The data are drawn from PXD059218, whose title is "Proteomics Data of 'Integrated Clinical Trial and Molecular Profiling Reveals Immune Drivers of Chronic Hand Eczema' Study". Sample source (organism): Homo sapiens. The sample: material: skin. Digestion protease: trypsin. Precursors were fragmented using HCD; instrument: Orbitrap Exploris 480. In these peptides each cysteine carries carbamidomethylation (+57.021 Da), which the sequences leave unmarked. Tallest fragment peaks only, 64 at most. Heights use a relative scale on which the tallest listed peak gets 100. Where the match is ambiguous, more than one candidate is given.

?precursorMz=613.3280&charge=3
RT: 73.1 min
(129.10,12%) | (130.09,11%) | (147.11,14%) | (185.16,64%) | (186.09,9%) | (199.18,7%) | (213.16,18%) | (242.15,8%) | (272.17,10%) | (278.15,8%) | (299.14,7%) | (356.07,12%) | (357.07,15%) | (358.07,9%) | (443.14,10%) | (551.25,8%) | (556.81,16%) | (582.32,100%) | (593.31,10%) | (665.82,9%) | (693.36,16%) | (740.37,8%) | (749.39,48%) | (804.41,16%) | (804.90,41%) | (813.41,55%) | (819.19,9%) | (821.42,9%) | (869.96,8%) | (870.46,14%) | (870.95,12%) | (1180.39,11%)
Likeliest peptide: VLQGLEIELQSQLSMK + a sodium ion in place of a proton (+21.982 Da) (site open)
Reliability: possible, 40%
Measured neutral mass: 1836.962 Da
Explained peaks: y1-H2O at 129.10; y1-NH3 at 130.09; y1 at 147.11; a2 at 185.16; QG internal at 186.09; b2 at 213.16; LQ internal at 242.15; y2 at 278.15; y6 at 693.36; y13-H2O^2 at 740.37; y13^2 at 749.39; y14-H2O^2 at 804.41; y14-NH3^2 at 804.90; y14^2 at 813.41; y7 at 821.42; y15^2 at 869.96; y15^2 isotope at 870.46